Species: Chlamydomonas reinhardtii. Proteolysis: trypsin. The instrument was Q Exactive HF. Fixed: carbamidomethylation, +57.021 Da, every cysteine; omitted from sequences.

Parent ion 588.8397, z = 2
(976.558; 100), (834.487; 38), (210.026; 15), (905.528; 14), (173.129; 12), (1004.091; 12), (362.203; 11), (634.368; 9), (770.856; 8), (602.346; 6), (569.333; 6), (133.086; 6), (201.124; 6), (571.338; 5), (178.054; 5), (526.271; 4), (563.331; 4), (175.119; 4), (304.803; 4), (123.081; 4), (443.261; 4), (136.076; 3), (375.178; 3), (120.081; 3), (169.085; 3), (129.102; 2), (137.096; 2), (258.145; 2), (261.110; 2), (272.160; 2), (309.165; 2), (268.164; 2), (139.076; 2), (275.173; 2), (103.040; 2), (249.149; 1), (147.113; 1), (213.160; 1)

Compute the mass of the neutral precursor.
Multiplying (m/z − 1.00728) by 2 gives a neutral mass of 1175.665 Da.

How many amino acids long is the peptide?
It contains 12 residues.

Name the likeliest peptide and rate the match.
TVAASLAAGLFR
Match confidence: 99%

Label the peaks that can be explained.
120.081: immonium F
173.129: a2
175.119: y1
201.124: b2
272.160: b3
563.331: y5
634.368: y6
834.487: y8
905.528: y9
976.558: y10

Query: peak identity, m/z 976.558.
m/z 976.558: y10, the last 10 residues (AASLAAGLFR), charge 1+.

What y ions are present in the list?
y1, y5, y6, y8, y9 and y10.

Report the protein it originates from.
Uncharacterized protein (CHLRE_11g467535v5, A8JF47), residues 216 to 227.